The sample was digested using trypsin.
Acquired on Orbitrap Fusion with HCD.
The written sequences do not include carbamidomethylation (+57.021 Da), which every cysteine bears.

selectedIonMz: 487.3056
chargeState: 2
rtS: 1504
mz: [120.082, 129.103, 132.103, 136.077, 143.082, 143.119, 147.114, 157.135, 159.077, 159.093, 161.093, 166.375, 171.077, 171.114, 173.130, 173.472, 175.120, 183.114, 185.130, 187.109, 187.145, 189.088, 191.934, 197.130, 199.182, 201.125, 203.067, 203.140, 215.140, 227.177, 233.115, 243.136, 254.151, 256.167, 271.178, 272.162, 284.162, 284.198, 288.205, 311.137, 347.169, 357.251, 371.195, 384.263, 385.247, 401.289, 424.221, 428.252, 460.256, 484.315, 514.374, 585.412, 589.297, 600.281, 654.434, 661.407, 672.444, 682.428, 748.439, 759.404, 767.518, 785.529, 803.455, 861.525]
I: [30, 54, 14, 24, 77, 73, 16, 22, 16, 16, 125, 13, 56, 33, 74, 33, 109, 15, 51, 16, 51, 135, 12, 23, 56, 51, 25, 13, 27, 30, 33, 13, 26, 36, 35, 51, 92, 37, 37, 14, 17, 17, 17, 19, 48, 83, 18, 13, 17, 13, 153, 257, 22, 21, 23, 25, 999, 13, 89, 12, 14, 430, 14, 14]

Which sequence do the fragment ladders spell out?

The 2+ precursor ion, m/z 487.3056, has neutral mass 972.597 Da.

y ladder, starting at 19.018 for water plus a proton, read from the C-terminus:
y1 175.120: +156.102 = R
y2 288.205: +113.085 = L/I
y3 401.289: +113.084 = L/I
y4 514.374: +113.085 = L/I
y5 585.412: +71.038 = A
y6 672.444: +87.032 = S
y7 785.529: +113.085 = L/I
Spacing between the final y ion and MH+: 188.07 = a mass that would fit G + M, or S + T

Sequence with mass gaps: [gap 188.07]LSALLLR. L stands for leucine or isoleucine, which have the same mass.

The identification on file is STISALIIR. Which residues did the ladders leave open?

188.07: ST, 188.080 by calculation
The whole peptide comes to 972.597 Da, against 972.597 measured.

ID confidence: 0.99
Interpreted peaks: 157.135 is int AL-CO | 159.077 is int SA | 161.093 is a(2) | 171.077 is b(2)-H2O | 173.130 is int IS-CO | 175.120 is y(1) | 183.114 is int IS-H2O | 185.130 is int AL | 187.145 is int TI-CO | 189.088 is b(2) | 197.130 is int TI-H2O | 199.182 is int LI-CO | 201.125 is int IS | 215.140 is int TI | 227.177 is int LI | 254.151 is int ISA-H2O | 271.178 is y(2)-NH3 | 272.162 is int ISA | 284.162 is b(3)-H2O | 288.205 is y(2) | 371.195 is b(4)-H2O | 384.263 is y(3)-NH3 | 385.247 is int ISAL | 401.289 is y(3) | 514.374 is y(4) | 585.412 is y(5) | 654.434 is y(6)-H2O | 672.444 is y(6) | 767.518 is y(7)-H2O | 785.529 is y(7)